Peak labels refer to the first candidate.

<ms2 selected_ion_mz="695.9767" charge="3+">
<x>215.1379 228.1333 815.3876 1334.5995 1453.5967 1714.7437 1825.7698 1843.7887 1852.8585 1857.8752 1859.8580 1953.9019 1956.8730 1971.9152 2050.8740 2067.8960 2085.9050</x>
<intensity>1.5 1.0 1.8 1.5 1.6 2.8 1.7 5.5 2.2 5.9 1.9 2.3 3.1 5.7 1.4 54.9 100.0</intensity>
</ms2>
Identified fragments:
215.14 → a(2)+
1453.60 → b(12)+
1714.74 → y(14)+
1825.77 → y(15)-H2O+
1843.79 → y(15)+
1956.87 → y(16)+
2085.91 → parent+
Rank 1: ELETQISELQEDLESER with a calcium ion in place of two protons (+37.947 Da) (unlocalised)
Est. probability: 40%
Could also be: other 60%
Observed mass: 2084.908 Da

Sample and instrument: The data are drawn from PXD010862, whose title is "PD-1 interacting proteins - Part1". The biological source of the sample is Mus musculus. Experimental condition: material: CD4+ effector T cells; extract: Strep-Tactin affinity purification of PD-1 complexes. Cleaved with trypsin. MS/MS acquired on Orbitrap Fusion Lumos. Fragment m/z values are singly charged equivalents where a charge could be assigned, and as recorded otherwise.